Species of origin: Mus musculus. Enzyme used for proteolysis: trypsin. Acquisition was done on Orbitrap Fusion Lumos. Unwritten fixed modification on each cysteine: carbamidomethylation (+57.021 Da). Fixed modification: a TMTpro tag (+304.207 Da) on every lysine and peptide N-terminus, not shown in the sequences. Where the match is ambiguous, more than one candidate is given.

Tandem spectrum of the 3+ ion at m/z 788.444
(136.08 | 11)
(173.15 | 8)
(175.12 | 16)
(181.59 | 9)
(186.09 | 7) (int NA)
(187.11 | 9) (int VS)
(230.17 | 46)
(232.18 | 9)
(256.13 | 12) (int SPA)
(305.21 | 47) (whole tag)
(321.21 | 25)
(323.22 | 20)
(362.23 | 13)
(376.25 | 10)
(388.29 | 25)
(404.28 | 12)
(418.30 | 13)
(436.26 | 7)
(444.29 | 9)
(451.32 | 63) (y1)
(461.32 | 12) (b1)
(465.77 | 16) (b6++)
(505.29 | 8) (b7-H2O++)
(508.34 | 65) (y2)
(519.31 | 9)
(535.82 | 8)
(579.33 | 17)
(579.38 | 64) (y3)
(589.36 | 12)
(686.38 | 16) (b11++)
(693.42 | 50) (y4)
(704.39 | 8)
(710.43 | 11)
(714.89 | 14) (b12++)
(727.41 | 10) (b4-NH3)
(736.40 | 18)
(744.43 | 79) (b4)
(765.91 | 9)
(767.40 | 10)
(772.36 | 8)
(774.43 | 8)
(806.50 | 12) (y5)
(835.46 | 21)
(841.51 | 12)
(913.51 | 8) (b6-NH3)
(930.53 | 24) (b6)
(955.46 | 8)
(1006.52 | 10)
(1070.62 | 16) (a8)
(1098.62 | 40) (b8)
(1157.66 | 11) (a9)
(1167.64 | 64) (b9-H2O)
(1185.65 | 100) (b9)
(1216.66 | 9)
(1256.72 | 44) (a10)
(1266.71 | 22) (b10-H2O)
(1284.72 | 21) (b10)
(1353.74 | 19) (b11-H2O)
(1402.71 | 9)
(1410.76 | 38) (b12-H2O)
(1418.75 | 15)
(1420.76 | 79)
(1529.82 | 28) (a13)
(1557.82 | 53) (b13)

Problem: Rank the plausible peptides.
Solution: RPADVSPASVSGELNAGK
Est. probability: 99%
Close rivals: none

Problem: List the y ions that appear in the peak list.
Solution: y1, y2, y3, y4 and y5.